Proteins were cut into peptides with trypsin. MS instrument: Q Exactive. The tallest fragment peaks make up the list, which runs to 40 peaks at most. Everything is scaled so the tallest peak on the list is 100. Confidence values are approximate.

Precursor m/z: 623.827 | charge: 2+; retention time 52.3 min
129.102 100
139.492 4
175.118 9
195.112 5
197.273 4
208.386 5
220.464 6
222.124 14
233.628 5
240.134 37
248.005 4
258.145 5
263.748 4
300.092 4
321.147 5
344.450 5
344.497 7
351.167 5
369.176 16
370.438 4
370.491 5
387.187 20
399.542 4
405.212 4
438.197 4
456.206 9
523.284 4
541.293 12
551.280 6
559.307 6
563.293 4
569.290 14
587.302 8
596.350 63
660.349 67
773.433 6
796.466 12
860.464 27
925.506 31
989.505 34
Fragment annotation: 175.118 y1; 563.293 y4; 660.349 y5; 773.433 y6; 860.464 y7; 989.505 y8; 559.307 y9(2+); 258.145 b2; 387.187 b3; 587.302 b5; 596.350 y5-CH4SO; 796.466 y7-CH4SO; 925.506 y8-CH4SO; 240.134 b2-H2O; 369.176 b3-H2O; 456.206 b4-H2O; 569.290 b5-H2O
Call: EKESLPQM[Oxidation]LR (0.99)
Modifications: oxidation on M8; Chemical formula: C52H91N15O18S; Share of listed intensity explained: 62%; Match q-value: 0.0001; Source protein: Glycerol-3-phosphate acyltransferase (plsB, P58130); Order not shown by the fragments: Q7-L9